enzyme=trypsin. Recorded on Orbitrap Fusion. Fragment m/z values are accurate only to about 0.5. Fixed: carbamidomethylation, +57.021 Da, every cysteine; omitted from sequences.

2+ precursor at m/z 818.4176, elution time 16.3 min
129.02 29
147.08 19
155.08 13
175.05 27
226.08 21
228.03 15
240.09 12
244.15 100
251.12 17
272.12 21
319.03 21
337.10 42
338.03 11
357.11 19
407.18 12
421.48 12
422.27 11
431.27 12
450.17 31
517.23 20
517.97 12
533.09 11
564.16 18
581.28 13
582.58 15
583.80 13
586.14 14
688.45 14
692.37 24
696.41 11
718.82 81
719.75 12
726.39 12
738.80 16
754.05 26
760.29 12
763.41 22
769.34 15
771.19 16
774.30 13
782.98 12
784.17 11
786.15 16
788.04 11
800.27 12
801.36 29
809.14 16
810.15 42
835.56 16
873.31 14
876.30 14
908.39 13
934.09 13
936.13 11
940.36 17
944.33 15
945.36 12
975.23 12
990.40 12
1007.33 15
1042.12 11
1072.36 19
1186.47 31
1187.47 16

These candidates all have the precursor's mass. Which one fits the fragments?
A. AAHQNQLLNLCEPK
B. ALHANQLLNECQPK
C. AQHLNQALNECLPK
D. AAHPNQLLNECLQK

C, sequence AQHLNQALNECLPK.

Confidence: very high
Identified fragments: 129.02 = y1-H2O; 147.08 = y1; 226.08 = y2-H2O; 244.15 = y2; 319.03 = b3-H2O; 337.10 = b3; 357.11 = y3; 450.17 = b4; 517.23 = y4; 564.16 = b5; 692.37 = b6; 718.82 = y12 2+; 760.29 = y6; 763.41 = b7; 782.98 = y13 2+; 873.31 = y7; 876.30 = b8; 944.33 = y8; 990.40 = b9; 1072.36 = y9; 1186.47 = y10; 1187.47 = y10 13C